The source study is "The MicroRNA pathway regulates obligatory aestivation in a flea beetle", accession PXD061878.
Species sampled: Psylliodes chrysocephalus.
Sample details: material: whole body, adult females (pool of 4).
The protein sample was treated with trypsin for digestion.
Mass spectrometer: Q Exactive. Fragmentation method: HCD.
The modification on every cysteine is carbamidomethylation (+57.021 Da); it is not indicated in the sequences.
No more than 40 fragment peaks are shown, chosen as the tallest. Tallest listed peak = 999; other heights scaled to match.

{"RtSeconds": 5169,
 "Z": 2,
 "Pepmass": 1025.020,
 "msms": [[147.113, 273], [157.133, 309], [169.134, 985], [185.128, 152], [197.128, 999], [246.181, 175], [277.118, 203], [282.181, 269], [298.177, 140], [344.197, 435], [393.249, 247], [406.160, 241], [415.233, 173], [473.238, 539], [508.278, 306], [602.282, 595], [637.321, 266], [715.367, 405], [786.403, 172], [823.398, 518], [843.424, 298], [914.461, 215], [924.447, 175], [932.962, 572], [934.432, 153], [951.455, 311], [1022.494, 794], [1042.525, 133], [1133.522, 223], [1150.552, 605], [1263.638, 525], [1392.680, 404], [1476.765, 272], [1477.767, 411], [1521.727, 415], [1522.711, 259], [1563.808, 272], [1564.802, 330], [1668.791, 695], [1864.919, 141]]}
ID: AIPVFEELQAQWEDFVK, confident, 99%
PTMs: none; Chemical formula: C97H141N21O28; Matched intensity: 83%; Source protein: Apolipophorin (PSYICH_LOCUS3168, A0A9P0CET2); Protein positions: 2645-2661; Organism: Psylliodes chrysocephalus; Measured neutral mass: 2048.025 Da
Peaks accounted for: 147.113 = y1; 246.181 = y2; 393.249 = y3; 508.278 = y4; 637.321 = y5; 823.398 = y6; 951.455 = y7; 1022.494 = y8; 1150.552 = y9; 1263.638 = y10; 1392.680 = y11; 1521.727 = y12; 1668.791 = y13; 1864.919 = y15; 932.962 = y15(2+); 185.128 = b2; 282.181 = b3; 786.403 = b7; 934.432 = y7-NH3; 1133.522 = y9-NH3; 924.447 = y15-NH3(2+); 157.133 = a2; 169.134 = int(PV-CO); 197.128 = int(PV); 277.118 = int(FE); 344.197 = int(PVF); 406.160 = int(FEE); 473.238 = int(PVFE); 602.282 = int(PVFEE); 715.367 = int(PVFEEL)